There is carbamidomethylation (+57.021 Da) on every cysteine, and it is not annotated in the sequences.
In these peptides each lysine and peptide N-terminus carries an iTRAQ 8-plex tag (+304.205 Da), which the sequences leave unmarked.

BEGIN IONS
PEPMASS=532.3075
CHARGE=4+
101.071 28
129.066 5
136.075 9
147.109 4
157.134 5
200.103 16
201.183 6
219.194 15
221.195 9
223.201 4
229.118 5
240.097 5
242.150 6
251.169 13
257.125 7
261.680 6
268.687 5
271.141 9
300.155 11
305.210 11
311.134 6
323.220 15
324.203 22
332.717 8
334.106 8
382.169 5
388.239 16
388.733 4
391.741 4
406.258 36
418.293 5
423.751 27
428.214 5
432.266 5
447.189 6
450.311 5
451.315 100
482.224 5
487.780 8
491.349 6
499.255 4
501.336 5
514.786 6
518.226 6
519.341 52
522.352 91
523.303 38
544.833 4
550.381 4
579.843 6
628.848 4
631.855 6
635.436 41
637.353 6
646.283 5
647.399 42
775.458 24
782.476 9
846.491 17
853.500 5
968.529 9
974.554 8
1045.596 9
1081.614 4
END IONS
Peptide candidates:
1) TLQQAQALDAM(ox)LAK (confidence 0.99)
Mods: oxidation on M11
Formula: C78[13C]14H160N24[15N]2O28S
Monoisotopic mass: 2125.2026 Da
Error: -0.8 ppm
Intensity explained: 67%
Cleavages seen: 13 of 13
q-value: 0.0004
Precursor neutral mass: 2125.201 Da
Order taken from the database: none
Identified fragments: y1 at 451.315 | y2 at 522.352 | y2++ at 261.680 | y3 at 635.436 | y4 at 782.476 | y4++ at 391.741 | y5 at 853.500 | y6 at 968.529 | y7 at 1081.614 | b1 at 406.258 | b2 at 519.341 | b3 at 647.399 | b4 at 775.458 | b5 at 846.491 | b6 at 974.554 | b7 at 1045.596 | y9-H2O++ at 631.855 | b2-H2O at 501.336 | a2 at 491.349 | internal QA at 200.103 | internal LD at 229.118 | internal LQ at 242.150 | internal QQ at 257.125 | internal AQA at 271.141 | internal ALD at 300.155 | internal DAM(ox) at 334.106 | internal QALD at 428.214 | internal LDAM(ox) at 447.189 | imm Q at 101.071 | tag ion at 305.210

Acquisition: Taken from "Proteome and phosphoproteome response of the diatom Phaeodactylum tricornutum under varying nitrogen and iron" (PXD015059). Species: Phaeodactylum tricornutum. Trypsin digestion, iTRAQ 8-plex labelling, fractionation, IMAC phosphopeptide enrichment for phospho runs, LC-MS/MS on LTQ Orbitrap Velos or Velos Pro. Cleavage enzyme: trypsin. Mass spectrometer: LTQ Orbitrap Velos.